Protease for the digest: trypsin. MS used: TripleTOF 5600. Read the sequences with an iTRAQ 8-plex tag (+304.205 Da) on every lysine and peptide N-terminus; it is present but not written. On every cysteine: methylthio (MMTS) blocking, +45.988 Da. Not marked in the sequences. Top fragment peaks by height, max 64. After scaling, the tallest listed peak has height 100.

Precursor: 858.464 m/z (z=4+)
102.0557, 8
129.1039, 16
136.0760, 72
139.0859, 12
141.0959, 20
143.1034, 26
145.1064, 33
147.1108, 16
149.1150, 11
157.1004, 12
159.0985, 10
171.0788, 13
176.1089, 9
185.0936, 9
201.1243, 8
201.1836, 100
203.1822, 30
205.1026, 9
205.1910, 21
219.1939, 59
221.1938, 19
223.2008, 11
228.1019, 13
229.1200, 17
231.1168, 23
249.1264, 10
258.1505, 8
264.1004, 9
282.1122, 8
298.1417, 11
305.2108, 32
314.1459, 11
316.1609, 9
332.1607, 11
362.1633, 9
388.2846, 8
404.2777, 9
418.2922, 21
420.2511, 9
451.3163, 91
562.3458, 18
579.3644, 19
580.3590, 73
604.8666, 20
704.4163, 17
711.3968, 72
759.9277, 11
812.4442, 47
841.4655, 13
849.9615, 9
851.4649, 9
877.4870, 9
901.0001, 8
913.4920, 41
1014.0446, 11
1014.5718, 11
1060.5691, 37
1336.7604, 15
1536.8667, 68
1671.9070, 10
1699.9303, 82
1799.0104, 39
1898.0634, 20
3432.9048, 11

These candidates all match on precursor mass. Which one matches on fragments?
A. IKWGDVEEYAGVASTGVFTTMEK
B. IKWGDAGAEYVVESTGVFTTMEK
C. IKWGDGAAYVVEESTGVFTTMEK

B fits best. b and y ions matched: 9 for A, 15 for B and 12 for C.

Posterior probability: 99%
Identified fragments:
mz,ion
102.0557,imm E
136.0760,imm Y
305.2108,whole tag
418.2922,b1+
451.3163,y1+
562.3458,y2-H2O+
580.3590,y2+
604.8666,b5++
704.4163,b8++
711.3968,y3+
759.9277,b9-H2O++
812.4442,y4+
841.4655,b10-H2O++
913.4920,y5+
1014.0446,b13++
1060.5691,y6+
1336.7604,b7+
1536.8667,b9+
1699.9303,b10+
1799.0104,b11+
1898.0634,b12+